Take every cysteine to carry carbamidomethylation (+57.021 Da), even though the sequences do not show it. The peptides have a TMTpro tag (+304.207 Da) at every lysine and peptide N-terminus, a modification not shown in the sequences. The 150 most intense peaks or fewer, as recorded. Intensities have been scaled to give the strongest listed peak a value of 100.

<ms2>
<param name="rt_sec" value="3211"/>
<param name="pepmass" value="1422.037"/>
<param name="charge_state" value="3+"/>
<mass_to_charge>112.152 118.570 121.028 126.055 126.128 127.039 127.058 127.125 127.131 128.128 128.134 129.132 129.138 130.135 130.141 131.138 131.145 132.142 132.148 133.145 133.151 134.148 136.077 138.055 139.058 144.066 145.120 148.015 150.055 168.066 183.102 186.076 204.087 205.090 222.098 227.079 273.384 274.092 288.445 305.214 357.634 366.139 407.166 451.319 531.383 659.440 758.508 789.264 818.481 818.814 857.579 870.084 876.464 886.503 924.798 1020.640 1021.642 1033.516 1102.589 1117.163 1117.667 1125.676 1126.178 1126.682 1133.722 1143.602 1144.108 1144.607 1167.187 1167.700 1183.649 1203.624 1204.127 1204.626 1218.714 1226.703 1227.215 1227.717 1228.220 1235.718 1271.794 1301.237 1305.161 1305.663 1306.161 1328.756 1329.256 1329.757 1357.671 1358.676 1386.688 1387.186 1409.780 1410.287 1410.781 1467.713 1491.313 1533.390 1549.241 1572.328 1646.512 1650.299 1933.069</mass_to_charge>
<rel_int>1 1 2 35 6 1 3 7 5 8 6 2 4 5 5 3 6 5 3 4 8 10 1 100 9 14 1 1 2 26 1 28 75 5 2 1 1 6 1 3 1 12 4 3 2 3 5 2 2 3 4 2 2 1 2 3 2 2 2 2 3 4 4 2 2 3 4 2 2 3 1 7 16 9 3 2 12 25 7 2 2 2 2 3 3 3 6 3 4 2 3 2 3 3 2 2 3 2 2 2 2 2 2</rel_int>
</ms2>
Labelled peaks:
126.128 → reporter
127.125 → reporter
127.131 → reporter
128.128 → reporter
128.134 → reporter
129.132 → reporter
129.138 → reporter
130.135 → reporter
130.141 → reporter
131.138 → reporter
131.145 → reporter
132.142 → reporter
132.148 → reporter
133.145 → reporter
133.151 → reporter
134.148 → reporter
136.077 → imm Y
138.055 → oxonium HexNAc fragment
139.058 → oxonium HexNAc fragment iso1
144.066 → oxonium HexNAc fragment
168.066 → oxonium HexNAc-2H2O
186.076 → oxonium HexNAc-H2O
204.087 → oxonium HexNAc
205.090 → oxonium HexNAc iso1
305.214 → whole tag
366.139 → oxonium HexHexNAc
451.319 → y(1)+
531.383 → b(2)+
659.440 → b(3)+
758.508 → b(4)+
818.481 → Y1+++
818.814 → Y1+++ iso1
857.579 → b(5)+
1020.640 → b(6)+
1021.642 → b(6)+ iso1
1125.676 → Y0++
1126.178 → Y0++ iso1
1126.682 → Y0++ iso2
1133.722 → b(7)+
1227.215 → Y1++
1227.717 → Y1++ iso1
1228.220 → Y1++ iso2
1328.756 → Y2++
1329.256 → Y2++ iso1
1329.757 → Y2++ iso2
1409.780 → Y3++
1410.287 → Y3++ iso1
1410.781 → Y3++ iso2
Peptide candidates:
1. LLQVVYLHSNNITK, glycosylated (about 2013 Da of glycan, composition uncertain), taking the precursor as the M+1 isotope peak (0.90)

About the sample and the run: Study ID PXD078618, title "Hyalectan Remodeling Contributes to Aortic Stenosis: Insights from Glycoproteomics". The sample was prepared from Homo sapiens. Sample details: material: aortic valve leaflet; extract: guanidine HCl extract, glycopeptide enriched (HILIC-Z); multiplexed groups: control valve, noncalcified and calcified regions of diseased valve, pooled reference. Enzyme used for proteolysis: trypsin. Precursors were fragmented using HCD; instrument: Orbitrap Ascend.